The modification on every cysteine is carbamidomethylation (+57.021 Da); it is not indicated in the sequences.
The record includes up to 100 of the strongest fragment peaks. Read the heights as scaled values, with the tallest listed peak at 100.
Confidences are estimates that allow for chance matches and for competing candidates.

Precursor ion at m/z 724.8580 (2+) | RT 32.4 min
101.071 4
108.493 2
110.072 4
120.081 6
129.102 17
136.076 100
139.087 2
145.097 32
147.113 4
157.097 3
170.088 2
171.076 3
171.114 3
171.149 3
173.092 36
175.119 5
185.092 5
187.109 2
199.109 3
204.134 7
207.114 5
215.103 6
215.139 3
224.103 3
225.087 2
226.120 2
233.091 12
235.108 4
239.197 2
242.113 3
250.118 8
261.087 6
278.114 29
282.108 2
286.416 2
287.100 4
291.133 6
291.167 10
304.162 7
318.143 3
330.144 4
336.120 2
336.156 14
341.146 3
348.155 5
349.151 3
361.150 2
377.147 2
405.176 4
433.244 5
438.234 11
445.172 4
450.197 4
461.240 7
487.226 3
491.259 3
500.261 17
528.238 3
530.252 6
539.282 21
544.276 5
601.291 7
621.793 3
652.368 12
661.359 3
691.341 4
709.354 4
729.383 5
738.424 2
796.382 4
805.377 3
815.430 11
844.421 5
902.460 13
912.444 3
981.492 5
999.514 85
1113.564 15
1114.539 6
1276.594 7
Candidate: TAYNPSYITFSGK
ID confidence: almost certain
PTMs: none | Calculated monoisotopic mass: 1447.6983 Da | Precursor error: +2.1 ppm | Share of listed intensity explained: 73% | Bond coverage: 11 of 12 | Organism: Anaerostipes caccae | Stretches of unproven order: T1-A2
Marked peaks: 136.076 (Imm-Y), 999.514 (y9), 173.092 (b2), 145.097 (a2), 278.114 (YN internal), 539.282 (y5), 500.261 (y9^2), 129.102 (y1-18), 1113.564 (y10), 336.156 (b3), 902.460 (y8), 652.368 (y6), 815.430 (y7), 438.234 (y4), 291.167 (y3), 250.118 (YN-28 internal), 204.134 (y2), 461.240 (PSYI internal), 120.081 (Imm-F), 348.155 (PSY internal), 207.114 (AY-28 internal), 185.092 (PS internal), 147.113 (y1), 235.108 (AY internal), 330.144 (PSY-18 internal), 709.354 (PSYITF internal), 450.197 (b4), 491.259 (y9-18^2), 318.143 (b3-18), 157.097 (PS-28 internal), 349.151 (AYN internal), 215.139 (IT internal), 187.109 (y2-17)

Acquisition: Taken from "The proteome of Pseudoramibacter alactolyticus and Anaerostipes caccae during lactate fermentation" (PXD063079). Organisms in this study: Anaerostipes caccae and Pseudoramibacter alactolyticus. Experimental condition: material: cells; time: mid-exponential phase. Proteins were subjected to digestion with trypsin. Spectra were acquired by HCD fragmentation; the instrument was Q Exactive.